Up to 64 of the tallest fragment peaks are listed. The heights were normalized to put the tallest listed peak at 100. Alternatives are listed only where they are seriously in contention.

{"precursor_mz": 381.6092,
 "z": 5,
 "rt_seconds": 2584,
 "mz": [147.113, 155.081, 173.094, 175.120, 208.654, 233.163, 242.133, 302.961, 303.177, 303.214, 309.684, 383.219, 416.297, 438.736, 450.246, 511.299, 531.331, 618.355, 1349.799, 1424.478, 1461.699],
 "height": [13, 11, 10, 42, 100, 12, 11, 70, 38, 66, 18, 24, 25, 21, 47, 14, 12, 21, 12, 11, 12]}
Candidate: MERPKIQQQFSDLKR
Estimated confidence: 0.90
Mods: none
Formula: C82H138N26O24S
Theoretical neutral mass: 1903.0098 Da
Precursor mass error: -0.1 ppm
Order not shown by the fragments: M1-Q9
Ions assigned: y1 at 175.120, y3^2+ at 208.654, y2 at 303.214, y5^2+ at 309.684, y6^2+ at 383.219, y3 at 416.297, y7-NH3^2+ at 438.736, internal-ERPK at 511.299, y4 at 531.331, y5 at 618.355

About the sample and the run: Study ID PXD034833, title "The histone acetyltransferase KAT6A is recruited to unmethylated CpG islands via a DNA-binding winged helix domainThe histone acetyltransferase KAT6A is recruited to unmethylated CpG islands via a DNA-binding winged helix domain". Derived from Homo sapiens. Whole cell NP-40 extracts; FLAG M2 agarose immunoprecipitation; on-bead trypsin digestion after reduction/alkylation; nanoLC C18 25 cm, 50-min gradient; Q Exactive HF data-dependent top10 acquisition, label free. Experimental condition: strain: HEK293; material: cells; extract: FLAG immunoprecipitation. Digested with trypsin. Fragmentation by HCD; spectra measured on Q Exactive HF.